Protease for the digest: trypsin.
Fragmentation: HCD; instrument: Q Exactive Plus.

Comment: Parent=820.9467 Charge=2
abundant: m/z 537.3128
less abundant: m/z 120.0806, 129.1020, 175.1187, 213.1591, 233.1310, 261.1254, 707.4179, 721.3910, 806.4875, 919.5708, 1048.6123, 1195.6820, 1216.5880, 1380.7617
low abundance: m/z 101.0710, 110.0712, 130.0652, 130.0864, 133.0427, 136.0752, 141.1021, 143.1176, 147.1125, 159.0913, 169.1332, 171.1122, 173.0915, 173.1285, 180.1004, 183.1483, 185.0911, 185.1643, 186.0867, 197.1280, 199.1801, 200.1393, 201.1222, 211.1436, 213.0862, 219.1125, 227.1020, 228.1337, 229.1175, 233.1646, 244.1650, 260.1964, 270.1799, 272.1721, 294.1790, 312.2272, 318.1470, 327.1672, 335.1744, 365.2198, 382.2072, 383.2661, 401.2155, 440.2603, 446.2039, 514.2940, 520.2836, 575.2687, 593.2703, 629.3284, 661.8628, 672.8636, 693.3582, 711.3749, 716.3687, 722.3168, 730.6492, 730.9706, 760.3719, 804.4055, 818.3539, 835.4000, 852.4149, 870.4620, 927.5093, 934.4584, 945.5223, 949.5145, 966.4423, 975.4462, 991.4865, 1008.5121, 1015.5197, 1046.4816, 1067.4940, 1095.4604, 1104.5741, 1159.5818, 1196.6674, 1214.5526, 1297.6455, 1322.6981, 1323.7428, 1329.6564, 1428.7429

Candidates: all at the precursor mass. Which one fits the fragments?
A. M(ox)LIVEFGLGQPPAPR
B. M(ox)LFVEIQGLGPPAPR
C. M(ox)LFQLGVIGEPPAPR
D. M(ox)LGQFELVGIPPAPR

D - M(ox)LGQFELVGIPPAPR.

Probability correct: 0.99
Marked peaks: y1+ 175.12, y2+ 272.17, y4+ 440.26, y5+ 537.31, y7+ 707.42, y8+ 806.49, y9+ 919.57, y10+ 1048.61, y11+ 1195.68, y12+ 1323.74, y13+ 1380.76, b2+ 261.13, b3+ 318.15, b4+ 446.20, b5+ 593.27, b6+ 722.32, b7+ 835.40, b9+ 991.49, b10+ 1104.57, y5-NH3+ 520.28, b2-CH4SO+ 197.13, b4-CH4SO+ 382.21, b5-H2O+ 575.27, a2+ 233.13, int LG-CO 143.12, int LG 171.11, int IP-CO 183.15, int LV-CO 185.16, int GQ 186.09, int IP 211.14, int LV 213.16, int LVG 270.18, int GIPP 365.22, int LVGI 383.27, imm. Q 101.07, imm. F 120.08